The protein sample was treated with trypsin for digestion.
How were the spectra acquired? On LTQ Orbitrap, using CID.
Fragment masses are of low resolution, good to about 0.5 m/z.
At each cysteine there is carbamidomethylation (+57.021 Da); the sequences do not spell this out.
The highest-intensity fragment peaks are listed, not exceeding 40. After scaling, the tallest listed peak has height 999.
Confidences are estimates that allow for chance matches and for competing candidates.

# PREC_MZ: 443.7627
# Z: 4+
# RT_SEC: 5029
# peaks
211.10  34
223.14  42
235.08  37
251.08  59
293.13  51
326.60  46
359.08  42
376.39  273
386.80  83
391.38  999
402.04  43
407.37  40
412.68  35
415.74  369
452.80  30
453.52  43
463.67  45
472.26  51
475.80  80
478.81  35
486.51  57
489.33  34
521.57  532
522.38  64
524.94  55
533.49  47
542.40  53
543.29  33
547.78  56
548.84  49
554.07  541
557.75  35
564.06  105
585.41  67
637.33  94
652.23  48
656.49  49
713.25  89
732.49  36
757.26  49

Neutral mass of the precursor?
That works out to 1771.022 Da: (m/z − 1.00728) × 4.

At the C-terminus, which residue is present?
Lysine, i.e. K.

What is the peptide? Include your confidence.
LPHLGKHEKFPEVLK, near certain

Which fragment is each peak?
ion	m/z
y5+	585.41
y6+ +F	732.49
y9++ +HEK	564.06
y9+++	376.39
y11++ +GK	656.49
y12++ +L	713.25
y12+++	475.80
y14+++ +PH	554.07
b2+ +LP	211.10

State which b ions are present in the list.
b2.

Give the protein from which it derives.
Creatine kinase B-type (CKB, Q5EA61), residues 299 to 313.

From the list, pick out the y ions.
y5, y6, y9, y11, y12 and y14.